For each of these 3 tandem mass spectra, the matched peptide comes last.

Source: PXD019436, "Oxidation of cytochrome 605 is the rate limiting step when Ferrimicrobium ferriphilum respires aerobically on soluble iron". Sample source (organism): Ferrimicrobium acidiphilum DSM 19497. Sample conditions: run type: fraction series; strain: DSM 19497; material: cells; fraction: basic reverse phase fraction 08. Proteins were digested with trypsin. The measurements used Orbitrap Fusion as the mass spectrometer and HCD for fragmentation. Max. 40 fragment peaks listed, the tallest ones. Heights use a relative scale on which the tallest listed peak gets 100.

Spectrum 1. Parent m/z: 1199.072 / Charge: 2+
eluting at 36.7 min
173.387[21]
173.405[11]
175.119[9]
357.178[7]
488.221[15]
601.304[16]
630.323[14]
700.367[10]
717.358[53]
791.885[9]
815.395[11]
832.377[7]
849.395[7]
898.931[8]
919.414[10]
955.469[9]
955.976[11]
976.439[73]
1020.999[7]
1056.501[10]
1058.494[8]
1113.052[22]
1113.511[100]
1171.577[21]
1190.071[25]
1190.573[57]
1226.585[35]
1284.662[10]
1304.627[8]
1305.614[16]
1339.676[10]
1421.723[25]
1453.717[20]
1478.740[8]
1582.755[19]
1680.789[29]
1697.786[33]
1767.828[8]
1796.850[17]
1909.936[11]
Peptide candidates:
- GDLAMLVDENLIHGSDSPASAER (confidence 0.99)
Fragment assignments:
175.119  y1
357.178  b4
488.221  b5
601.304  b6
630.323  y6
700.367  b7
717.358  y7
791.885  y15^2
815.395  b8
832.377  y8
849.395  y16^2
898.931  y17^2
919.414  y9
955.469  y18^2
955.976  y18^2 iso1
976.439  y10
1020.999  y19^2
1056.501  y20^2
1058.494  b10
1113.052  y21^2
1113.511  y11
1171.577  b11
1190.071  p-H2O^2
1190.573  p-NH3^2
1226.585  y12
1284.662  b12
1339.676  y13
1421.723  b13
1453.717  y14
1478.740  b14
1582.755  y15
1680.789  b16
1697.786  y16
1767.828  b17
1796.850  y17
1909.936  y18

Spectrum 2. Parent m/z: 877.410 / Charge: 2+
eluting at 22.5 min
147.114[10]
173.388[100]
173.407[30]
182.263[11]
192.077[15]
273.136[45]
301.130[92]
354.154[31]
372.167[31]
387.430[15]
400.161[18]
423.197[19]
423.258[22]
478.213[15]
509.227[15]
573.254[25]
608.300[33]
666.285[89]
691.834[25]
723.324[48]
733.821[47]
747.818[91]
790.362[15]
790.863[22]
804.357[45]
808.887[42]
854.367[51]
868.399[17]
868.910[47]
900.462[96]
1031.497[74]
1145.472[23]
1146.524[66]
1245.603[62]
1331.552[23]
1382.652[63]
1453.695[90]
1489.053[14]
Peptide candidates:
- HYAHVDMPGHADYIK (confidence 0.99)
Fragment assignments:
147.114  y1
273.136  a2
301.130  b2
354.154  b3-H2O
372.167  b3
423.197  int AHVD
423.258  y3
509.227  b4
573.254  b10^2
608.300  b5
666.285  b12^2
691.834  y12^2
723.324  b6
747.818  b13^2
804.357  b14^2
808.887  y14^2
854.367  b7
868.399  p-H2O^2
868.910  p-NH3^2
900.462  y8
1031.497  y9
1146.524  y10
1245.603  y11
1331.552  b12
1382.652  y12
1453.695  y13

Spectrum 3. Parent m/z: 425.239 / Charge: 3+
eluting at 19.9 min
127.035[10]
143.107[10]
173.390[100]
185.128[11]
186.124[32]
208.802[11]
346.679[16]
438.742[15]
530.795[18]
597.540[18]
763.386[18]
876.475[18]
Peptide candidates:
- NVAIIAHVDHGK (confidence 0.90)
Fragment assignments:
185.128  int AI
186.124  a2
346.679  y6^2
438.742  y8^2
530.795  y10^2
763.386  y7
876.475  y8